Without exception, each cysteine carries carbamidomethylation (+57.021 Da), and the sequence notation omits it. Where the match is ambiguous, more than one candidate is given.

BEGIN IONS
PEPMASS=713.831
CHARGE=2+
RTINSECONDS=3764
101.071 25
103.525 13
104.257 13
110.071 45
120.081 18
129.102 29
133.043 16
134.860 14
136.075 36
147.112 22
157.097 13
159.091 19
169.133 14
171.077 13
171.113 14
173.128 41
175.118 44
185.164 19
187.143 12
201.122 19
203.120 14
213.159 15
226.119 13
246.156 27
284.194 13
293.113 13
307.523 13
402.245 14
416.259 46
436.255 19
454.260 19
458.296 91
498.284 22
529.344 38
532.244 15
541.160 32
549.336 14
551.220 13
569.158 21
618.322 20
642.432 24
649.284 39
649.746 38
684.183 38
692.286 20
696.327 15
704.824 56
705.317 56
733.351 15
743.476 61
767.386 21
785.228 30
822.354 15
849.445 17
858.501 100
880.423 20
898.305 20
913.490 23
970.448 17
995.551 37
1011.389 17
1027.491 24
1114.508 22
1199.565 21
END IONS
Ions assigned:
- y1, 175.118
- y2, 246.156
- y4, 416.259
- y5, 529.344
- y6, 642.432
- y7, 743.476
- y8, 858.501
- y9, 995.551
- y9++, 498.284
- b4, 569.158
- b5, 684.183
- b6, 785.228
- b7, 898.305
- b8, 1011.389
- a1, 133.043
- a4, 541.160
- prec-H2O++, 704.824
- prec-NH3++, 705.317
- int. LG, 171.113
- int. ILG, 284.194
- H immonium, 110.071
Potential peptides:
  CCQ[-17.0265]HDTILGIAR [strong, 90%]
Formula: C58H95N19O19S2
Monoisotopic mass: 1425.6493 Da
Intensity explained: 46%
Bond coverage: 8 of 11
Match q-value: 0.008
Source protein: Colipase (Clps, Q9CQC2)
Stretches of unproven order: C1-Q3, G9-I10

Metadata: The sample: strain: C57BL/6J; material: feces; treatment: 20% casein protein diet. Digest: trypsin. Acquisition details: instrument Q Exactive HF, fragmentation HCD.